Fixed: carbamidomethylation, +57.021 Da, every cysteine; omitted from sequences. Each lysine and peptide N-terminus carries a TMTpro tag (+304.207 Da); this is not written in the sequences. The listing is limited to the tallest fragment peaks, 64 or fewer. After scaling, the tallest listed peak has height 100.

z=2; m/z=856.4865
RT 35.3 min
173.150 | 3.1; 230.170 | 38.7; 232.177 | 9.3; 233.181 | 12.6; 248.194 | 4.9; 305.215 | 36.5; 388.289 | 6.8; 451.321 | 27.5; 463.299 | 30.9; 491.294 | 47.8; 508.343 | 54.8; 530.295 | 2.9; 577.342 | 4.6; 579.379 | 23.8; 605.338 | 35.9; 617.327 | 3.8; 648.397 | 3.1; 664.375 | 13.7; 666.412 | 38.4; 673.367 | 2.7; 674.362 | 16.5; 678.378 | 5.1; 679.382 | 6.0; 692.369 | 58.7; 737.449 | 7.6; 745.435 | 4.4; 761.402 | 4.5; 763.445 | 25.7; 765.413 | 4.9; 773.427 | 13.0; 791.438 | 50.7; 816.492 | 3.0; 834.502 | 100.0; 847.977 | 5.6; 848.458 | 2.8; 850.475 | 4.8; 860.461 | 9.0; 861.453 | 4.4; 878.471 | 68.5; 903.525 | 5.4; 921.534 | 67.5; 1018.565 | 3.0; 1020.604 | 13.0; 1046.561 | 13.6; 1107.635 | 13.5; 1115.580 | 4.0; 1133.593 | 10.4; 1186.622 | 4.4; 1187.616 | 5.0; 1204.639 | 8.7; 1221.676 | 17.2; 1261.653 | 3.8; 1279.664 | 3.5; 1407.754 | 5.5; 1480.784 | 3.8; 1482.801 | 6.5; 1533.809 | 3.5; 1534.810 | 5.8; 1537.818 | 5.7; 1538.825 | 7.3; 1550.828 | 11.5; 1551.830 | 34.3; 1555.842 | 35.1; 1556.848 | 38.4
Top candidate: WNSVSPASAGK [0.99]
Mods: only the fixed ones
Elemental formula: C64[13C]14H124N16[15N]4O22
Monoisotopic mass: 1710.9550 Da
Mass error: +2.0 ppm
Intensity explained: 75%
Bonds covered: 10 of 10
Precursor neutral mass: 1710.958 Da
Labelled peaks:
  451.32 y1
  508.34 y2
  579.38 y3
  666.41 y4
  737.45 y5
  834.50 y6
  921.53 y7
  1020.60 y8
  1107.64 y9
  1221.68 y10
  491.29 b1
  605.34 b2
  692.37 b3
  791.44 b4
  878.47 b5
  1046.56 b7
  1133.59 b8
  1204.64 b9
  1261.65 b10
  648.40 y4-H2O
  816.49 y6-H2O
  903.53 y7-H2O
  674.36 b3-H2O
  773.43 b4-H2O
  860.46 b5-H2O
  1115.58 b8-H2O
  1186.62 b9-H2O
  463.30 a1
  577.34 a2
  664.38 a3
  763.45 a4
  850.48 a5
  1018.57 a7
  847.98 precursor-NH3++
  305.22 cleaved tag
  1187.62 b9-H2O isotope

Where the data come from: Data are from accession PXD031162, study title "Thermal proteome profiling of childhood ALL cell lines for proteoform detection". The sample under study is from Homo sapiens. Sample conditions: material: cells; health: childhood B cell precursor acute lymphoblastic leukemia; extract: soluble protein after heat treatment; fraction: 56. Protease used: trypsin. Instrument = Q Exactive HF; fragmentation = HCD.